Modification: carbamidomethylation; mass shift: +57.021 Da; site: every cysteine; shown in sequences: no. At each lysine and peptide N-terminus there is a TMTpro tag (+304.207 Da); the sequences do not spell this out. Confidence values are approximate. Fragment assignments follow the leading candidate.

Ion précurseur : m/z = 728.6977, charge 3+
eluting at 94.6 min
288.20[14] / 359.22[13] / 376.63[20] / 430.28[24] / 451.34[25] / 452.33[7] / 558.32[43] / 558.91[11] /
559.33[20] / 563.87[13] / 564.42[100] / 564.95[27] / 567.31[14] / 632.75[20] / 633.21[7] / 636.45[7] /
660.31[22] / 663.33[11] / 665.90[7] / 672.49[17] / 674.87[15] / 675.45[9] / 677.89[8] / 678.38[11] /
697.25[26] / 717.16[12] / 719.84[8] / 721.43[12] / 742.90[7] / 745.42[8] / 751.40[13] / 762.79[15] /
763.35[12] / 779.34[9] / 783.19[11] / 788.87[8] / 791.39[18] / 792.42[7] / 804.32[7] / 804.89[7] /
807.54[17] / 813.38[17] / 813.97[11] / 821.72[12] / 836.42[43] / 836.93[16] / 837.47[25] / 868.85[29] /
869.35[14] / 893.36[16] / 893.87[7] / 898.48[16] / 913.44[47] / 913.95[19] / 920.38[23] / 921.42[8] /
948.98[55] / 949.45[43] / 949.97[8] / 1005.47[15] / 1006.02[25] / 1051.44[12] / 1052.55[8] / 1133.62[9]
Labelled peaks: y2 (288.20) | y3 (359.22) | y4 (430.28) | b8-18(2+) (558.32) | y5 (559.33) | b8(2+) (567.31) | b9(2+) (632.75) | y6 (660.31) | y12-18(2+) (665.90) | y12(2+) (674.87) | b10(2+) (697.25) | b4 (721.43) | b11(2+) (762.79) | y14(2+) (788.87) | y7 (791.39) | y7 M+1 (792.42) | b12-18(2+) (804.32) | b12(2+) (813.38) | b5 (836.42) | b13-18(2+) (868.85) | b14(2+) (913.44) | y8 (920.38) | y8 M+1 (921.42) | b15(2+) (948.98) | b16(2+) (1005.47) | y9 (1051.44) | y9 M+1 (1052.55) | b8 (1133.62)
Proposed peptides:
#1 DSTLDPSLMEMTEAALR	confident, 99%
Elemental formula: C85[13C]7H155N21[15N]2O33S2
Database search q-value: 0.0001
Taxon: Homo sapiens
Measured neutral mass: 2183.071 Da
Order not fixed by the main ion series: D1-T3, P6-L8

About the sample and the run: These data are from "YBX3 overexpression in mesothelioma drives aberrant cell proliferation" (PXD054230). Material from Homo sapiens was analysed. Conditions of this sample: material: cultured cells; mixed conditions: mesothelioma patient-derived cell lines 7T, 8T, 13T and healthy primary control cells. Digestion enzyme: trypsin. Peptides were fragmented with CID and the spectra were recorded on Orbitrap Fusion Lumos. Fragment masses are of low resolution, good to about 0.5 m/z.